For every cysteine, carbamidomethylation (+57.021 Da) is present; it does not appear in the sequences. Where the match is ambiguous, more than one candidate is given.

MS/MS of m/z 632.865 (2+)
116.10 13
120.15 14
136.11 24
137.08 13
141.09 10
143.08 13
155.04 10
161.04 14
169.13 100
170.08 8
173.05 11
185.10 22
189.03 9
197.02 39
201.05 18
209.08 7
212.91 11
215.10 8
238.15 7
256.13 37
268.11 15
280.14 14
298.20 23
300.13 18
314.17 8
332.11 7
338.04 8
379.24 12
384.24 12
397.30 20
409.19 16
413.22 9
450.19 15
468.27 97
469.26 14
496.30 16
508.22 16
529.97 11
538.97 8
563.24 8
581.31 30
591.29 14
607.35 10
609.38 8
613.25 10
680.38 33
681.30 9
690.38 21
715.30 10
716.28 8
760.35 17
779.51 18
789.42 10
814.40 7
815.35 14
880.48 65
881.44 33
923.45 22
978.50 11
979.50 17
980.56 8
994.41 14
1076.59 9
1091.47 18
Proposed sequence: STPVTVVLPDTK[Label:13C(6)15N(2)]
Assignment confidence: 99%
Modifications: a heavy SILAC label on K12
Share of listed intensity explained: 40%
Cleavages seen: 8 of 11
Order not fixed by the main ion series: S1-T2, T5-V6, P9-D10
Assigned peaks: 155.04 = y1 +K[Label:13C(6)15N(2)]; 256.13 = y2 +T; 468.27 = y4 +PD; 581.31 = y5 +L; 680.38 = y6 +V; 880.48 = y8 +TV; 979.50 = y9 +V; 1076.59 = y10 +P; 538.97 = y10(2+); 189.03 = b2 +ST; 238.15 = y2-H2O; 450.19 = y4-H2O; 563.24 = y5-H2O; 268.11 = b3-H2O; 161.04 = a2; 779.51 = y7 or b8-H2O; 469.26 = y4+i; 681.30 = y6+i; 881.44 = y8+i; 980.56 = y9+i

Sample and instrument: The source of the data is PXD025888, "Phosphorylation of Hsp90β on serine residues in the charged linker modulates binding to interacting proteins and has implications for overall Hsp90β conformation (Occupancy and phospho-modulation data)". Species: Homo sapiens. Note that the instrument was Orbitrap Fusion. Fragment tolerance: 0.5 m/z.